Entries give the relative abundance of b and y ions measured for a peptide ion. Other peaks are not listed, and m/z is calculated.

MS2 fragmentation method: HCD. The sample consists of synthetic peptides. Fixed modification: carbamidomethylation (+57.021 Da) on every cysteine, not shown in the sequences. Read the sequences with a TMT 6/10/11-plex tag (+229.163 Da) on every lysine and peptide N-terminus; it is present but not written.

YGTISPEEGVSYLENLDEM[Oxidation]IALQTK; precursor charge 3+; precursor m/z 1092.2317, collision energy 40
m_z=376.28 | I=649 | assignment=y1+
m_z=393.23 | I=120 | assignment=b1+
m_z=450.26 | I=80 | assignment=b2+
m_z=477.32 | I=629 | assignment=y2+
m_z=551.30 | I=400 | assignment=b3+
m_z=605.38 | I=460 | assignment=y3+
m_z=664.39 | I=549 | assignment=b4+
m_z=718.47 | I=400 | assignment=y4+
m_z=751.42 | I=999 | assignment=b5+
m_z=789.50 | I=470 | assignment=y5+
m_z=902.59 | I=170 | assignment=y6+
m_z=977.51 | I=290 | assignment=b7+
m_z=1106.56 | I=280 | assignment=b8+
m_z=1163.58 | I=460 | assignment=b9+
m_z=1262.65 | I=250 | assignment=b10+
m_z=1293.69 | I=40 | assignment=y9+
m_z=1349.68 | I=170 | assignment=b11+
m_z=1512.74 | I=70 | assignment=b12+
m_z=1625.83 | I=60 | assignment=b13+

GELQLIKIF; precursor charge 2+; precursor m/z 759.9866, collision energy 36
m_z=166.09 | I=40 | assignment=y1+
m_z=287.19 | I=130 | assignment=b1+
m_z=416.23 | I=450 | assignment=b2+
m_z=529.32 | I=240 | assignment=b3+
m_z=620.91 | I=999 | assignment=b7++
m_z=636.43 | I=460 | assignment=y3+
m_z=657.38 | I=719 | assignment=b4+
m_z=677.45 | I=340 | assignment=b8++
m_z=749.51 | I=310 | assignment=y4+
m_z=770.46 | I=869 | assignment=b5+
m_z=862.60 | I=230 | assignment=y5+
m_z=883.55 | I=649 | assignment=b6+
m_z=990.65 | I=210 | assignment=y6+
m_z=1103.74 | I=130 | assignment=y7+

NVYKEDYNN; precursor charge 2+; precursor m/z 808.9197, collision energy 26
m_z=247.10 | I=20 | assignment=y2+
m_z=344.21 | I=80 | assignment=b1+
m_z=443.28 | I=90 | assignment=b2+
m_z=482.31 | I=50 | assignment=b4++
m_z=546.83 | I=100 | assignment=b5++
m_z=604.34 | I=999 | assignment=b6++
m_z=606.34 | I=30 | assignment=b3+
m_z=685.87 | I=180 | assignment=b7++
m_z=742.89 | I=509 | assignment=b8++
m_z=1011.49 | I=40 | assignment=y6+
m_z=1174.56 | I=110 | assignment=y7+
m_z=1207.67 | I=40 | assignment=b6+
m_z=1273.63 | I=60 | assignment=y8+

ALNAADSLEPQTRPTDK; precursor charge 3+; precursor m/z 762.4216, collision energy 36
m_z=301.21 | I=350 | assignment=b1+
m_z=345.21 | I=30 | assignment=y4++
m_z=376.28 | I=440 | assignment=y1+
m_z=414.29 | I=200 | assignment=b2+
m_z=423.26 | I=20 | assignment=y5++
m_z=473.78 | I=20 | assignment=y6++
m_z=491.30 | I=40 | assignment=y2+
m_z=528.33 | I=190 | assignment=b3+
m_z=586.34 | I=999 | assignment=y8++
m_z=592.35 | I=30 | assignment=y3+
m_z=599.37 | I=160 | assignment=b4+
m_z=650.86 | I=30 | assignment=y9++
m_z=670.41 | I=110 | assignment=b5+
m_z=689.40 | I=350 | assignment=y4+
m_z=707.40 | I=30 | assignment=y10++
m_z=750.91 | I=539 | assignment=y11++
m_z=785.44 | I=440 | assignment=b6+
m_z=798.93 | I=100 | assignment=b13++
m_z=808.43 | I=70 | assignment=y12++
m_z=843.95 | I=100 | assignment=y13++
m_z=845.50 | I=10 | assignment=y5+
m_z=872.47 | I=170 | assignment=b7+
m_z=879.47 | I=100 | assignment=y14++
m_z=936.49 | I=160 | assignment=y15++
m_z=946.55 | I=10 | assignment=y6+
m_z=955.49 | I=250 | assignment=b16++
m_z=985.55 | I=110 | assignment=b8+
m_z=993.03 | I=140 | assignment=y16++
m_z=1114.59 | I=390 | assignment=b9+
m_z=1171.66 | I=130 | assignment=y8+
m_z=1300.71 | I=30 | assignment=y9+
m_z=1413.79 | I=10 | assignment=y10+
m_z=1500.82 | I=20 | assignment=y11+
m_z=1615.85 | I=20 | assignment=y12+
m_z=1686.89 | I=10 | assignment=y13+

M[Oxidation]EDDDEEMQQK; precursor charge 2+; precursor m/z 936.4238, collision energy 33
m_z=376.28 | I=999 | assignment=y1+
m_z=377.21 | I=180 | assignment=b1+
m_z=504.33 | I=639 | assignment=y2+
m_z=506.25 | I=90 | assignment=b2+
m_z=621.28 | I=190 | assignment=b3+
m_z=632.39 | I=380 | assignment=y3+
m_z=736.30 | I=180 | assignment=b4+
m_z=763.43 | I=370 | assignment=y4+
m_z=851.33 | I=230 | assignment=b5+
m_z=892.48 | I=270 | assignment=y5+
m_z=980.37 | I=60 | assignment=b6+
m_z=1021.52 | I=529 | assignment=y6+
m_z=1109.41 | I=80 | assignment=b7+
m_z=1136.55 | I=360 | assignment=y7+
m_z=1240.45 | I=90 | assignment=b8+
m_z=1251.57 | I=260 | assignment=y8+
m_z=1366.60 | I=80 | assignment=y9+
m_z=1368.51 | I=60 | assignment=b9+
m_z=1495.64 | I=60 | assignment=y10+

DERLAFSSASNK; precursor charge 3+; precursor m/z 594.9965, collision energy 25
m_z=289.18 | I=40 | assignment=y3++
m_z=315.67 | I=100 | assignment=b3++
m_z=324.70 | I=30 | assignment=y4++
m_z=345.20 | I=559 | assignment=b1+
m_z=372.22 | I=50 | assignment=b4++
m_z=376.28 | I=120 | assignment=y1+
m_z=407.73 | I=70 | assignment=b5++
m_z=474.24 | I=50 | assignment=b2+
m_z=481.27 | I=130 | assignment=b6++
m_z=490.32 | I=160 | assignment=y2+
m_z=524.78 | I=150 | assignment=b7++
m_z=568.30 | I=250 | assignment=b8++
m_z=577.35 | I=330 | assignment=y3+
m_z=603.82 | I=270 | assignment=b9++
m_z=647.34 | I=170 | assignment=b10++
m_z=648.39 | I=140 | assignment=y4+
m_z=655.37 | I=130 | assignment=y10++
m_z=704.36 | I=100 | assignment=b11++
m_z=719.90 | I=999 | assignment=y11++
m_z=735.42 | I=140 | assignment=y5+
m_z=822.45 | I=140 | assignment=y6+
m_z=969.52 | I=50 | assignment=y7+
m_z=1153.64 | I=40 | assignment=y9+